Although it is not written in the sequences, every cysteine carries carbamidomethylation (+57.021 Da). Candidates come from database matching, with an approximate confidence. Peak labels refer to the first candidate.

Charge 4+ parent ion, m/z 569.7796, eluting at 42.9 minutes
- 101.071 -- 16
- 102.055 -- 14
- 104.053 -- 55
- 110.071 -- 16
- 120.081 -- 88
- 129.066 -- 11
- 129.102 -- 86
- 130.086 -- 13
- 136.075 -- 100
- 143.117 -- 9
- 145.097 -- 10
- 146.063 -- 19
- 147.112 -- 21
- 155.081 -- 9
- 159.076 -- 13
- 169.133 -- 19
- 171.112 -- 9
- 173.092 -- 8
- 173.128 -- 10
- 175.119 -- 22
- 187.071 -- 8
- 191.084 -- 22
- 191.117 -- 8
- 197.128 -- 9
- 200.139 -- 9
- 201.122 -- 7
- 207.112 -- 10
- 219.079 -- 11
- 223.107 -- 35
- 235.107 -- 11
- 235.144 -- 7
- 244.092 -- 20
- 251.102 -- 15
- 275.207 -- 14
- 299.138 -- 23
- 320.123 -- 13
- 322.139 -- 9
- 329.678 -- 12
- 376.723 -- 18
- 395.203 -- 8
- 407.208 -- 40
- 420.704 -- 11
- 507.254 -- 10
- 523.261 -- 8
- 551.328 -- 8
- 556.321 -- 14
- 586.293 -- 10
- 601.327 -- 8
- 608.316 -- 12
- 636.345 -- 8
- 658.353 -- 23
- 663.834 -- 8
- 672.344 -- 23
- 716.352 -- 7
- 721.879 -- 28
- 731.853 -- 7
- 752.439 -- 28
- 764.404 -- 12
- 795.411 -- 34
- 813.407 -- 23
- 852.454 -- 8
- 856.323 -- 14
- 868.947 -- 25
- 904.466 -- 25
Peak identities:
ion	m/z
immonium Q	101.071
immonium E	102.055
immonium M	104.053
immonium H	110.071
immonium F	120.081
y1-H2O	129.102
y1-NH3	130.086
immonium Y	136.075
y1	147.112
y2	275.207
int SAY	322.139
int EHK	395.203
y9++	608.316
y10-NH3++	663.834
y10++	672.344
y11++	721.879
y12++	795.411
y13++	868.947
y14++	904.466
Match: M(ox)SAYAFFVQTCREEHKKK, good
Calculated monoisotopic mass: 2275.0878 Da; Explained intensity: 49%; Bonds covered: 8 of 17; Taxon: Homo sapiens; Measured neutral mass: 2275.089 Da

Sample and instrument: Organism of origin: Homo sapiens. The enzyme used for digestion was trypsin. Tandem mass spectra were obtained by HCD.